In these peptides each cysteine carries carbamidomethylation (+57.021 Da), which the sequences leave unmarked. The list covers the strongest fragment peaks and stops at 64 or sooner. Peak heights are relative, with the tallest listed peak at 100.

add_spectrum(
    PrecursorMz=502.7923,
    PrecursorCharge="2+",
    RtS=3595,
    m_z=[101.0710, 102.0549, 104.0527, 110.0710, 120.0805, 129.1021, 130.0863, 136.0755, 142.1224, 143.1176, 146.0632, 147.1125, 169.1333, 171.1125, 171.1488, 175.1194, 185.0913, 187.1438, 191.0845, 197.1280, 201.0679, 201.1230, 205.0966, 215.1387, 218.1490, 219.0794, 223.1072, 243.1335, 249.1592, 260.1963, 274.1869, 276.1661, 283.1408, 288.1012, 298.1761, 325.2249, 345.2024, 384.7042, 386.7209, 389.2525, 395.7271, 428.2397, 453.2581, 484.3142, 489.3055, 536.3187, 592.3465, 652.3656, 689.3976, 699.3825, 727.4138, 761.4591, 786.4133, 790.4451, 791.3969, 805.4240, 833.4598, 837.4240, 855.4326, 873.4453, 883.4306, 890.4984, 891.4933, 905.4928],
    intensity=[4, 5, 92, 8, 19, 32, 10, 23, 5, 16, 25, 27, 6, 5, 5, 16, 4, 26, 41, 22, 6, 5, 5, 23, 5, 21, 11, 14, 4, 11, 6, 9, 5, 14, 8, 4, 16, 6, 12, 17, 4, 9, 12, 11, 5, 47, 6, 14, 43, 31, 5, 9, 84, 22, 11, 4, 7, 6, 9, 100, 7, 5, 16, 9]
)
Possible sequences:
1. ITTPGQFLK (99%)
Mods: none
Monoisotopic mass: 1003.5702 Da
Mass error: -0.2 ppm
Share of listed intensity explained: 29%
Bond coverage: 6 of 8
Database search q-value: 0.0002
Peak identities: y6 689.3976, y1-18 129.1021, y1 147.1125, a2 187.1438, b2 215.1387, y7 790.4451, b2-18 197.1280, F immonium 120.0805, y6^2 345.2024, y8 891.4933, y7-18^2 386.7209, y2 260.1963, y1-17 130.0863, b3-18 298.1761, y5 592.3465, int(PGQ) 283.1408, Q immonium 101.0710, y7^2 395.7271
Looks chimeric with: MSSYFLTR/2 at m/z 502.75, with y1 175.1194, b2 219.0794, y2 276.1661, y3 389.2525, y4 536.3187, y5 699.3825, y6 786.4133, y7 873.4453

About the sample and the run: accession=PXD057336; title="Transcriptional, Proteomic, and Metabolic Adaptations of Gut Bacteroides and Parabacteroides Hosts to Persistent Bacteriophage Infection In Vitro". The digesting enzyme was trypsin. Setup: Orbitrap Exploris 480, HCD.